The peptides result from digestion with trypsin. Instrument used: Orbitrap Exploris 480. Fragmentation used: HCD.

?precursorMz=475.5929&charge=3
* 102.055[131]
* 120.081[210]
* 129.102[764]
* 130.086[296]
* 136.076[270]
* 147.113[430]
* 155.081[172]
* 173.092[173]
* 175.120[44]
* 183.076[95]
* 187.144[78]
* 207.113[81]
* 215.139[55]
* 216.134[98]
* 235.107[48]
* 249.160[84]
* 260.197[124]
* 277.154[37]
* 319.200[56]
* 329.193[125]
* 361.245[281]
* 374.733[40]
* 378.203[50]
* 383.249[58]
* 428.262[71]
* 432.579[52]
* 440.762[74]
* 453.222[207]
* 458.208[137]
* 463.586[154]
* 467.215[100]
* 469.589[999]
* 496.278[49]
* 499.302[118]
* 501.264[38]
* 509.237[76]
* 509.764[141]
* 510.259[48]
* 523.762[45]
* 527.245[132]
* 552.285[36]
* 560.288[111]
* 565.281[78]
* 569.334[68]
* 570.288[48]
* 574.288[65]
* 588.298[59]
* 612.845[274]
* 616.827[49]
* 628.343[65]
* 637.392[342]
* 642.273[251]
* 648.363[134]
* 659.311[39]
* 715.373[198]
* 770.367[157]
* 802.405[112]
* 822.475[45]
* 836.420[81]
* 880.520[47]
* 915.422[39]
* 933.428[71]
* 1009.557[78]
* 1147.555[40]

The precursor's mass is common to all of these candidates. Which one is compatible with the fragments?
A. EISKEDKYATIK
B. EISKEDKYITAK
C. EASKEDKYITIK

Which one? C, EASKEDKYITIK. Matches (b and y ions) = 4 for A, 3 for B and 12 for C.

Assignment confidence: very high
Annotated peaks: 147.113 y(1); 260.197 y(2); 361.245 y(3); 637.392 y(5); 319.200 y(5)++; 383.249 y(6)++; 880.520 y(7); 440.762 y(7)++; 1009.557 y(8); 569.334 y(9)++; 612.845 y(10)++; 648.363 y(11)++; 432.579 y(11)+++; 129.102 y(1)-H2O; 130.086 y(1)-NH3; 374.733 y(6)-NH3++; 496.278 y(8)-H2O++; 183.076 b(2)-H2O; 527.245 b(5)-H2O; 642.273 b(6)-H2O; 770.367 b(7)-H2O; 933.428 b(8)-H2O; 467.215 b(8)-H2O++; 523.762 b(9)-H2O++; 1147.555 b(10)-H2O; 574.288 b(10)-H2O++; 102.055 a(1); 173.092 a(2); 469.589 p-H2O+++; 187.144 internal-IT-CO; 215.139 internal-IT; 216.134 internal-SK; 249.160 internal-YI-CO; 277.154 internal-YI; 378.203 internal-YIT; 501.264 internal-KEDK; 136.076 Imm-Y